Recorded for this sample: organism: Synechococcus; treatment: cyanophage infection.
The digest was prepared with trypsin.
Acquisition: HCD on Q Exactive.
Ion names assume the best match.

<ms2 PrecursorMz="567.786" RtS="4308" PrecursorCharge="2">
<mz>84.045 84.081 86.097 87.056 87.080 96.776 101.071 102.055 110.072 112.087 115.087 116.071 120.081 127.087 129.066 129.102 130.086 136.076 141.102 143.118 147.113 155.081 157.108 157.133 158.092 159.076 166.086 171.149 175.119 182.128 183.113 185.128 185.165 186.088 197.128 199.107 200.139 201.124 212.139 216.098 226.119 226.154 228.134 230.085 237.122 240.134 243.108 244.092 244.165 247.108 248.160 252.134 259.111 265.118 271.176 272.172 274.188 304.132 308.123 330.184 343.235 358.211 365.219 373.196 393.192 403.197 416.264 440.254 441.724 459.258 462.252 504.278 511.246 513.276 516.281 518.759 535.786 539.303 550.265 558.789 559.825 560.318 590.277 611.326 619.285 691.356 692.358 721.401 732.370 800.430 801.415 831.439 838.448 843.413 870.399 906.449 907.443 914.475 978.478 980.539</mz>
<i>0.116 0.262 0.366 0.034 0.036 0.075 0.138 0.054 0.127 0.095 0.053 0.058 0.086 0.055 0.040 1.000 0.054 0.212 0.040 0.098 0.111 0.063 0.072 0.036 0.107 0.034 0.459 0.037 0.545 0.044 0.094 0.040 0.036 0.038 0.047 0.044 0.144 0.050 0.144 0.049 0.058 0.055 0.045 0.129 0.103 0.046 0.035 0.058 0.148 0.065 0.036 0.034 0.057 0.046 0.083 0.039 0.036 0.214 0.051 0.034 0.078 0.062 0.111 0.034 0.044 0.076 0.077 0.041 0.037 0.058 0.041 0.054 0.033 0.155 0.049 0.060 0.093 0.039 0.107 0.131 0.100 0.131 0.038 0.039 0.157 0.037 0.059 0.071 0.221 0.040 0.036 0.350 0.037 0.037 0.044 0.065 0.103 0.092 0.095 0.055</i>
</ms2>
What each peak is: 147.113 -> y1+ +K | 244.165 -> y2+ +P | 358.211 -> y3+ +N | 459.258 -> y4+ +T | 619.285 -> y5+ +C(cam) | 732.370 -> y6+ +I | 831.439 -> y7+ +V | 978.478 -> y8+ +M(ox) | 304.132 -> b2+ +(cam)-VM(ox) | 403.197 -> b3+ +V | 516.281 -> b4+ +I | 130.086 -> y1-NH3+ | 226.154 -> y2-H2O+ | 914.475 -> y8-CH4SO+ | 240.134 -> b2-CH4SO+ | 129.102 -> a1+ | 535.786 -> precursor-CH4SO++ | 558.789 -> precursor-H2O++ | 84.081 -> immonium K-NH3 | 86.097 -> immonium L/I | 87.056 -> immonium N
Plausible peptides:
1) (cam)-VM(ox)VIC(cam)TNPK: 0.85
Modified residues: carbamidomethylation on the N-terminus, oxidation on M2 and carbamidomethylation on C5
Chemical formula: C47H83N13O15S2
Monoisotopic mass: 1133.5573 Da
Cleavages seen: 8 of 8
Measured neutral mass: 1133.557 Da
Order not shown by the fragments: none